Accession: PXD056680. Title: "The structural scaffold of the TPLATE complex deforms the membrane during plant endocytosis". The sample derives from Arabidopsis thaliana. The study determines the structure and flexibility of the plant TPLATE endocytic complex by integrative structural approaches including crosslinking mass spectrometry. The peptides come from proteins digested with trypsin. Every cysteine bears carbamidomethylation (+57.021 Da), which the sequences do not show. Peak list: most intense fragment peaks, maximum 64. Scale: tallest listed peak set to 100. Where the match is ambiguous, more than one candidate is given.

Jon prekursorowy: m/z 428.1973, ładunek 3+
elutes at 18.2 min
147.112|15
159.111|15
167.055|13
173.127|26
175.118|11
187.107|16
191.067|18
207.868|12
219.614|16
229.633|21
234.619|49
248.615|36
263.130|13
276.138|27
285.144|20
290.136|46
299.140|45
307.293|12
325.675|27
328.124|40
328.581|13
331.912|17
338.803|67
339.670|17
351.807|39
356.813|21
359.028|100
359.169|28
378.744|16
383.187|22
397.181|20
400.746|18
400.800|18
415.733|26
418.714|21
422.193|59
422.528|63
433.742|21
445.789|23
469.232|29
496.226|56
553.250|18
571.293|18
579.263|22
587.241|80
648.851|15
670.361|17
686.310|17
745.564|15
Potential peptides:
* SRDHTVSATHGD, probability 99%
Formula: C50H79N19O21
Precursor mass error: +0.2 ppm
Matched intensity: 46%
Bond coverage: 6 of 11
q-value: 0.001
Observed mass: 1281.570 Da
Specificity: one end was not made by the enzyme
Order not shown by the fragments: S1-D3, S7-T9, G11-D12
Peak labels: y6+ (587.241) | precursor-H2O+++ isotope (422.528) | precursor-H2O+++ (422.193) | b4+ (496.226) | b5-H2O++ (290.136) | b5++ (299.140) | y3+ (328.124) | b4++ (248.615) | b9-H2O++ (469.232) | b3+ (359.169) | b7-H2O++ (383.187) | b5-H2O+ (579.263) | int(SATH) (397.181) | y2+ (191.067) | b6-H2O++ (339.670) | y7+ (686.310) | int(VS) (187.107) | int(VS-CO) (159.111)